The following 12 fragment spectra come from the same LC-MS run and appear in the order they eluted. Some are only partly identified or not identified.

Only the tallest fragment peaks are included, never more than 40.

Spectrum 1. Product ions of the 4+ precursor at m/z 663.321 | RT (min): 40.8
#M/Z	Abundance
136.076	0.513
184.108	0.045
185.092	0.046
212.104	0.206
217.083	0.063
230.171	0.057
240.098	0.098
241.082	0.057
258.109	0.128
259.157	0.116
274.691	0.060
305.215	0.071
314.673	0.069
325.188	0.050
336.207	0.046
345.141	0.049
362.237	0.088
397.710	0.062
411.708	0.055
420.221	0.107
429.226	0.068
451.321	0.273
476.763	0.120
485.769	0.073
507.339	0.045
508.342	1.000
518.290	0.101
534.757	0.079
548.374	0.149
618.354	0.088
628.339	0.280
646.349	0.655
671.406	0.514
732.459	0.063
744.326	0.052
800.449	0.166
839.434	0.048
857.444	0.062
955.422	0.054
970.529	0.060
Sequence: [TMTpro]-GSS[Phospho]QPNLSTSYSEQEYGK[TMTpro], 0.60 or [TMTpro]-GS[Phospho]SQPNLSTSYSEQEYGK[TMTpro], 0.35
Peak identities, taking the likeliest candidate: 508.342: y2 | 646.349: b4-H3PO4 | 671.406: y3 | 136.076: Y immonium | 451.321: y1 | 212.104: PN internal | 800.449: y4 | 258.109: EQ internal | 518.290: b3-H3PO4 | 240.098: EQ-H2O internal | 362.237: b1 | 305.215: cleaved tag | 217.083: SE internal | 857.444: b6-H3PO4 | 970.529: b7-H3PO4 | 955.422: b6 | 744.326: b4 | 325.188: PNL internal | 345.141: SEQ internal | 336.207: y3++ | 184.108: PN-CO internal

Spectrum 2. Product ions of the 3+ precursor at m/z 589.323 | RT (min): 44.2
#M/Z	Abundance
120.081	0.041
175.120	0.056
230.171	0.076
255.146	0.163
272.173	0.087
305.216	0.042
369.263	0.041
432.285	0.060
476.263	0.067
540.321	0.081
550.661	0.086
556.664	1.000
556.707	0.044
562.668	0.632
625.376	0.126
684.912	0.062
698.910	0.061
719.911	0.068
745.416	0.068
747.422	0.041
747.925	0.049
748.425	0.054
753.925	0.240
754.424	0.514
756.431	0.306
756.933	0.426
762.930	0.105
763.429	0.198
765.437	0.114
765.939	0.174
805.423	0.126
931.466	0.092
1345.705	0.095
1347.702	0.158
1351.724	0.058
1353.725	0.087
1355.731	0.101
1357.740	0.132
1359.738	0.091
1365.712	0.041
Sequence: [TMTpro]-K[TMTpro]GS[Phospho]SELGFPR, 0.99
Modifications: a TMTpro tag on the N-terminus, a TMTpro tag on K1 and phosphorylation on S3; Chemical formula: C63[13C]14H127N16[15N]4O24P
Peak identities: 556.664: parent-H3PO4+++ | 255.146: y2-NH3 | 625.376: b7-H3PO4++ | 805.423: y7 | 931.466: y9-H3PO4 | 272.173: y2 | 540.321: b5-H3PO4++ | 476.263: y4 | 698.910: b8-H3PO4++ | 432.285: b3-H3PO4++ | 175.120: y1 | 305.216: cleaved tag | 369.263: b1++ | 120.081: F immonium

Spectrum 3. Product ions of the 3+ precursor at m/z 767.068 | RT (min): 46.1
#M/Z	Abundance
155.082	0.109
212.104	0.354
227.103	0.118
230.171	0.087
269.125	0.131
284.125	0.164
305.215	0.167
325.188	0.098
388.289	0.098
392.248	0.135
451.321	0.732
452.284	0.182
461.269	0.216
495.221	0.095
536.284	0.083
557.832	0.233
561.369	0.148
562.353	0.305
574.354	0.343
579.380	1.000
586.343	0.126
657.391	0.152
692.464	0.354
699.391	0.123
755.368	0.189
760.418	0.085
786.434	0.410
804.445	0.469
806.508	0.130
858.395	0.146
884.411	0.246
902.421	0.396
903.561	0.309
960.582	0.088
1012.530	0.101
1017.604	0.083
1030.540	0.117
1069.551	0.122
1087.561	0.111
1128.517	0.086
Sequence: [TMTpro]-SS[Phospho]ITEPEGPGGPNIQK[TMTpro], 0.95
Modifications: a TMTpro tag on the N-terminus, phosphorylation on S2 and a TMTpro tag on K16; Chemical formula: C84[13C]14H162N21[15N]4O35P
Peak identities: 579.380: y2 | 451.321: y1 | 804.445: b5-H3PO4 | 902.421: b5 | 692.464: y3 | 212.104: PN internal | 574.354: b3-H3PO4 | 903.561: y5 | 562.353: y2-NH3 | 884.411: b5-H2O | 557.832: y8++ | 461.269: b2-H3PO4 | 755.368: b4-H2O | 452.284: y5++ | 305.215: cleaved tag | 284.125: PEG internal | 561.369: y2-H2O | 392.248: b1 | 269.125: GPN internal | 806.508: y4 | 586.343: y9++ | 699.391: y11++ | 227.103: EP internal | 1030.540: b7-H3PO4 | 1087.561: b8-H3PO4 | 155.082: GP internal | 325.188: PNI internal | 495.221: PEGPGG internal | 960.582: y6 | 1128.517: b7 | 1017.604: y7 | 536.284: PGGPNI internal

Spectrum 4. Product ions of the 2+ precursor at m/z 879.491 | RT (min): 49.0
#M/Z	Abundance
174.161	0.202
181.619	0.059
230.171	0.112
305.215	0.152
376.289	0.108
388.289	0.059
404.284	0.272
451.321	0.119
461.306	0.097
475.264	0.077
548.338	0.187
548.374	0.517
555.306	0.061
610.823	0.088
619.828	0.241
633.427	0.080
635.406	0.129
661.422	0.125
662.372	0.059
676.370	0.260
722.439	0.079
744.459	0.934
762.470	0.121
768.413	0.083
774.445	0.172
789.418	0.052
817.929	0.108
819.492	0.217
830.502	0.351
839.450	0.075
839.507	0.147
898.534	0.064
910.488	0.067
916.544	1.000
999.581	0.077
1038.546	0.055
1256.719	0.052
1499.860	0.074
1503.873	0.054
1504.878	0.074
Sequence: [TMTpro]-VGSLT[Phospho]PPSSPK[TMTpro], 0.99
Modifications: a TMTpro tag on the N-terminus, phosphorylation on T5 and a TMTpro tag on K11; Chemical formula: C63[13C]14H131N14[15N]4O25P
Peak identities: 916.544: y6 | 744.459: b5-H3PO4 | 548.374: y2 | 830.502: parent-H3PO4++ | 404.284: b1 | 819.492: y5 | 548.338: b3 | 305.215: cleaved tag | 635.406: y3 | 661.422: b4 | 451.321: y1 | 376.289: a1 | 461.306: b2 | 633.427: a4 | 722.439: y4 | 999.581: y7-H3PO4 | 898.534: y6-H2O | 1256.719: y10-H3PO4

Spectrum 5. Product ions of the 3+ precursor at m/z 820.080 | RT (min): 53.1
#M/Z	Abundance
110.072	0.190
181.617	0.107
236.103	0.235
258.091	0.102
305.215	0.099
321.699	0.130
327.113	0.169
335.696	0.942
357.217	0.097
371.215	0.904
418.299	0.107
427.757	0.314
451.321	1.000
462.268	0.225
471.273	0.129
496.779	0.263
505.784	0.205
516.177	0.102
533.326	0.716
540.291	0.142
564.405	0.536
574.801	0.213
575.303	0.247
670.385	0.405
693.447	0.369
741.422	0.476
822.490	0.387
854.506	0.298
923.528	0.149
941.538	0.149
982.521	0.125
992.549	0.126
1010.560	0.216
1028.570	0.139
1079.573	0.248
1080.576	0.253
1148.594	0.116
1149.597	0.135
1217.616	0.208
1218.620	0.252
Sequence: [TMTpro]-LDHALSSPSS[Phospho]PC[Carbamidomethyl]EEIK[TMTpro], 0.85 or [TMTpro]-LDHALSS[Phospho]PSSPC[Carbamidomethyl]EEIK[TMTpro], 0.10 or [TMTpro]-LDHALSSPS[Phospho]SPC[Carbamidomethyl]EEIK[TMTpro], 0.05
Modifications: a TMTpro tag on the N-terminus, phosphorylation on S10, carbamidomethylation on C12 and a TMTpro tag on K16; Chemical formula: C90[13C]14H171N22[15N]4O37PS
Peak identities, taking the likeliest candidate: 451.321: y1 | 335.696: b3++ | 371.215: b4++ | 533.326: b2 | 564.405: y2 | 741.422: b4 | 670.385: b3 | 822.490: y4 | 693.447: y3 | 427.757: b5++ | 854.506: b5 | 1080.576: y6 isotope | 1079.573: y6 | 575.303: y7-H3PO4++ isotope | 462.268: b6-H2O++ | 1010.560: b7-H2O | 574.801: y7-H3PO4++ | 505.784: b7-H2O++ | 110.072: H immonium | 941.538: b6 | 923.528: b6-H2O | 540.291: y6++ | 1028.570: b7 | 1149.597: y7-H3PO4 isotope | 471.273: b6++ | 982.521: y5 | 1148.594: y7-H3PO4 | 418.299: b1 | 258.091: PC[Carbamidomethyl] internal | 516.177: PC[Carbamidomethyl]EE internal | 305.215: cleaved tag

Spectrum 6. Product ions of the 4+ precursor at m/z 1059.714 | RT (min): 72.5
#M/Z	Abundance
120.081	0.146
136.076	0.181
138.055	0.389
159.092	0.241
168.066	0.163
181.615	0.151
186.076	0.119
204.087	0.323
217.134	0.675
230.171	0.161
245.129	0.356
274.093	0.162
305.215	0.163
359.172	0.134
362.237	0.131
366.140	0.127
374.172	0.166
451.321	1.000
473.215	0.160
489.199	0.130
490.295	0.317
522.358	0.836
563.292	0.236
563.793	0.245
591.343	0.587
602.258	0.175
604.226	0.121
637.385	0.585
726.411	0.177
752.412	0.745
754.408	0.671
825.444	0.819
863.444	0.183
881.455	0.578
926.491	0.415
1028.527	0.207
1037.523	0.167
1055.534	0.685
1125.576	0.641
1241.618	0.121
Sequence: [TMTpro]-GQTYATEWSDDES[Phospho]GNPFGGNEANGGANPFEDDAK[TMTpro], 0.45 or [TMTpro]-GQTYATEWS[Phospho]DDESGNPFGGNEANGGANPFEDDAK[TMTpro], 0.45
Peak identities, taking the likeliest candidate: 451.321: y1 | 522.358: y2 | 825.444: b5 | 752.412: y4 | 1055.534: b7 | 217.134: PF-CO internal | 754.408: b4 | 1125.576: y7 | 591.343: b3 | 637.385: y3 | 881.455: y5 | 926.491: b6 | 245.129: PF internal | 490.295: b2 | 563.793: y7++ isotope | 159.092: W immonium | 563.292: y7++ | 1028.527: y6 | 863.444: y5-H2O | 136.076: Y immonium | 726.411: a4 | 602.258: PFGGNE internal | 1037.523: b7-H2O | 374.172: PFE internal | 305.215: cleaved tag | 473.215: PFGGN internal | 120.081: F immonium | 359.172: NPF internal | 362.237: b1 | 489.199: PFED internal | 1241.618: b8 | 604.226: PFEDD internal

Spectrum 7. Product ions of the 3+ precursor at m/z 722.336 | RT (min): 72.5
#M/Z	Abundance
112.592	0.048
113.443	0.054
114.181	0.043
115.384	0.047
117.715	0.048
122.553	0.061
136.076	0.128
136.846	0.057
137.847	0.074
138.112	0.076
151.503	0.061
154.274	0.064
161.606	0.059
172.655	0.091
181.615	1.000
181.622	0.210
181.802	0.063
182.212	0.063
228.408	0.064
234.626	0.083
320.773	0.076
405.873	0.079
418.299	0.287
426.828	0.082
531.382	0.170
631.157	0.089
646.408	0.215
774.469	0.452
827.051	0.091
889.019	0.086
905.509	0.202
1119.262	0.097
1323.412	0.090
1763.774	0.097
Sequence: [TMTpro]-ILDQMPATPSS[Phospho]PM[Oxidation]YVD, 0.50 or [TMTpro]-ILDQMPAT[Phospho]PSSPM[Oxidation]YVD, 0.25 or [TMTpro]-ILDQMPATPS[Phospho]SPM[Oxidation]YVD, 0.10 or something unlisted, 0.15
Peak identities, taking the likeliest candidate: 774.469: b4 | 418.299: b1 | 646.408: b3 | 905.509: b5 | 531.382: b2 | 136.076: Y immonium

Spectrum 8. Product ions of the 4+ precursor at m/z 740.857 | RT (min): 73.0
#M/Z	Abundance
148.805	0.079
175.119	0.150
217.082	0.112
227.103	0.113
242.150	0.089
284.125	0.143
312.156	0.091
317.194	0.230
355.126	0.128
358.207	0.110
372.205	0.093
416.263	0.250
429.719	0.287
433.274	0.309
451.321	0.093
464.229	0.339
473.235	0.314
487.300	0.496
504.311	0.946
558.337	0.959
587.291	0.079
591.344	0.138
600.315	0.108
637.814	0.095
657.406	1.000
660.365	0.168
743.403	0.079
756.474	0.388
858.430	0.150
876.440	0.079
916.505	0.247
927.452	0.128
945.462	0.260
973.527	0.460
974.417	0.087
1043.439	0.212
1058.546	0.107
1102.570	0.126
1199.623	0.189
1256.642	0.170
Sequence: [TMTpro]-GAASS[Phospho]TDSLDTLSNGPEGC[Carbamidomethyl]VVAAVAAR, 0.80 or [TMTpro]-GAASST[Phospho]DSLDTLSNGPEGC[Carbamidomethyl]VVAAVAAR, 0.15
Peak identities, taking the likeliest candidate: 657.406: y7 | 558.337: y6 | 504.311: b3 | 487.300: y5 | 973.527: y10 | 756.474: y8 | 433.274: b2 | 416.263: y4 | 916.505: y9 | 317.194: y3 | 1043.439: b8-H2O | 1199.623: y12 | 1256.642: y13 | 660.365: b5-H3PO4 | 175.119: y1 | 284.125: GPE internal | 591.344: b4 | 1102.570: y11 | 227.103: PE internal | 217.082: TD internal | 600.315: y12++ | 242.150: VAA internal | 974.417: b7 | 876.440: b7-H3PO4

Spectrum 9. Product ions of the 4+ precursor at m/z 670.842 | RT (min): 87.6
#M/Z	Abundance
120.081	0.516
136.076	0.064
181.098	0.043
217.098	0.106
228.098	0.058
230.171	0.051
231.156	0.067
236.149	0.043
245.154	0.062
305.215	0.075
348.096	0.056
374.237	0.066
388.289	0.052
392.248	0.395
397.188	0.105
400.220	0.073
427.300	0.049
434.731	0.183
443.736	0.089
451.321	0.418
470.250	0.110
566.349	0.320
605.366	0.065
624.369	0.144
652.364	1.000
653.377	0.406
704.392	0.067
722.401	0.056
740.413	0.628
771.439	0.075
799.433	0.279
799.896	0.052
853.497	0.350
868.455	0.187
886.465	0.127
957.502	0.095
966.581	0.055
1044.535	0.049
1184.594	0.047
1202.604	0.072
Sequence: [TMTpro]-SPYFSASSAFS[Phospho]PTILSSDK[TMTpro], 0.85 or [TMTpro]-SPYFSASS[Phospho]AFSPTILSSDK[TMTpro], 0.05
Modifications: a TMTpro tag on the N-terminus, phosphorylation on S11 and a TMTpro tag on K19; Chemical formula: C106[13C]14H185N22[15N]4O40P
Peak identities, taking the likeliest candidate: 652.364: b3 | 740.413: y4 | 120.081: F immonium | 451.321: y1 | 653.377: y3 | 392.248: b1 | 853.497: y5 | 566.349: y2 | 799.433: b4 | 868.455: b5-H2O | 624.369: a3 | 886.465: b5 | 957.502: b6 | 305.215: cleaved tag | 771.439: a4 | 1202.604: b9 | 136.076: Y immonium | 722.401: y4-H2O | 966.581: y6 | 1044.535: b7 | 1184.594: b9-H2O

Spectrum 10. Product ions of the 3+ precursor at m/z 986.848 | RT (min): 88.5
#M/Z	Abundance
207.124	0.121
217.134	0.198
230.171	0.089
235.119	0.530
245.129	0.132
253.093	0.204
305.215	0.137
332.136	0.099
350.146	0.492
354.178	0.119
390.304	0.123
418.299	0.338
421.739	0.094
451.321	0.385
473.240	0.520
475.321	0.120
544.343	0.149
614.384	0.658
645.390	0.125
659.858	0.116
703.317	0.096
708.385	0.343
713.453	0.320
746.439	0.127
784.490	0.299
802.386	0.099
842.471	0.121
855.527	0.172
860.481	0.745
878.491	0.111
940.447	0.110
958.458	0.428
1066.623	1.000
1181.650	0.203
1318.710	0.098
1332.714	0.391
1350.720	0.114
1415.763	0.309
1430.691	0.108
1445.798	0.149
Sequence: [TMTpro]-IGS[Phospho]TTNPFLDIPHDPNAAVYK[TMTpro], 0.90 or [TMTpro]-IGST[Phospho]TNPFLDIPHDPNAAVYK[TMTpro], 0.10
Modifications: a TMTpro tag on the N-terminus, phosphorylation on S3 and a TMTpro tag on K21; Chemical formula: C119[13C]14H207N28[15N]4O41P
Peak identities, taking the likeliest candidate: 1066.623: y7 | 860.481: b6-H3PO4 | 614.384: y2 | 235.119: PH internal | 473.240: PFLD internal | 350.146: PHD internal | 958.458: b6 | 1332.714: b10-H3PO4 | 451.321: y1 | 708.385: y10++ | 418.299: b1 | 713.453: y3 | 1415.763: y10 | 784.490: y4 | 253.093: HD internal | 1181.650: y8 | 217.134: PF-CO internal | 855.527: y5 | 1445.798: b11-H3PO4 | 544.343: b3-H3PO4 | 305.215: cleaved tag | 245.129: PF internal | 746.439: b5-H3PO4 | 645.390: b4-H3PO4 | 390.304: a1 | 207.124: PH-CO internal | 475.321: b2 | 354.178: PNAA internal | 659.858: y9++ | 940.447: b6-H2O | 1430.691: b10 | 1318.710: y9

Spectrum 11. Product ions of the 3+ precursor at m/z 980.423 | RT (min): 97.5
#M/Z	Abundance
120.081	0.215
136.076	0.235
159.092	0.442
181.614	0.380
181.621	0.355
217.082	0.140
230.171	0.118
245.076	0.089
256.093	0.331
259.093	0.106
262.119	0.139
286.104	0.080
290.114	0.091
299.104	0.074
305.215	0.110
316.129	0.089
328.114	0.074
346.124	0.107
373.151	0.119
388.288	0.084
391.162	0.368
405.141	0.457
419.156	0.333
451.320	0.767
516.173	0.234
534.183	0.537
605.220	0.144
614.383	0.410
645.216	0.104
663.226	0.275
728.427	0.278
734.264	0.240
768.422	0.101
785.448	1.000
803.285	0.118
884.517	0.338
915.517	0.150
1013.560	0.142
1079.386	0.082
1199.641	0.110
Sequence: [Acetyl]-SGS[Phospho]YDEASEEITDSFWEVGNYK[TMTpro], 0.60 or [Acetyl]-S[Phospho]GSYDEASEEITDSFWEVGNYK[TMTpro], 0.40
Peak identities, taking the likeliest candidate: 785.448: y4 | 451.320: y1 | 534.183: b5-H3PO4 | 159.092: W immonium | 614.383: y2 | 884.517: y5 | 419.156: b4-H3PO4 | 256.093: b3-H3PO4 | 728.427: y3 | 663.226: b6-H3PO4 | 734.264: b7-H3PO4 | 136.076: Y immonium | 120.081: F immonium | 1013.560: y6 | 217.082: SE internal | 1199.641: y7 | 305.215: cleaved tag | 346.124: SEE internal | 259.093: EE internal | 768.422: y4-NH3 | 316.129: WE internal | 245.076: DE internal | 1079.386: b10-H3PO4 | 328.114: SEE-H2O internal

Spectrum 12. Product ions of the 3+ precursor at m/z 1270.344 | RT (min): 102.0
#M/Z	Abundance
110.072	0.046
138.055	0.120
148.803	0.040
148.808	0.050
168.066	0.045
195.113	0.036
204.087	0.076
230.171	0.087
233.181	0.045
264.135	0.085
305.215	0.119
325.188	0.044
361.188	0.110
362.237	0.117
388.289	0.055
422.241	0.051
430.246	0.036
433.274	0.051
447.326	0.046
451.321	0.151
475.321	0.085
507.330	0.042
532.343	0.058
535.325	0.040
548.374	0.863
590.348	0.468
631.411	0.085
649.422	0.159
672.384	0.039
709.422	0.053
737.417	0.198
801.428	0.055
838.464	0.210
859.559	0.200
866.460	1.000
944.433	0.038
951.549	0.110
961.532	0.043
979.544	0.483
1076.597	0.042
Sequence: [TMTpro]-GLDFEIPPPSPPLNLHELSGPAEGT[Phospho]PLTPK[TMTpro], 0.60 or [TMTpro]-GLDFEIPPPS[Phospho]PPLNLHELSGPAEGTPLTPK[TMTpro], 0.20 or [TMTpro]-GLDFEIPPPSPPLNLHELS[Phospho]GPAEGTPLTPK[TMTpro], 0.10
Peak identities, taking the likeliest candidate: 866.460: b5 | 548.374: y2 | 979.544: b6 | 590.348: b3 | 838.464: a5 | 859.559: y5 | 737.417: b4 | 649.422: y3 | 451.321: y1 | 305.215: cleaved tag | 362.237: b1 | 951.549: a6 | 475.321: b2 | 631.411: y3-H2O | 709.422: a4 | 422.241: PPLN internal | 110.072: H immonium | 447.326: a2 | 325.188: PLN internal | 961.532: b6-H2O | 1076.597: b7 | 535.325: PPLNL internal | 672.384: PPLNLH internal | 195.113: PP internal

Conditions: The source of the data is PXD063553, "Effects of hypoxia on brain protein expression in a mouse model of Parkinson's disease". Material from Mus musculus was analysed. Experimental condition: strain: C57BL/6J; material: substantia nigra; extract: phosphopeptide enrichment (Fe-NTA); method: TMTpro multiplex, Orbitrap LC-MS/MS; mixed conditions: alpha-synuclein monomer or preformed fibril injection, normoxia (21% oxygen) or hypoxia (11% oxygen). Protease: trypsin. Fragment ions were generated by HCD.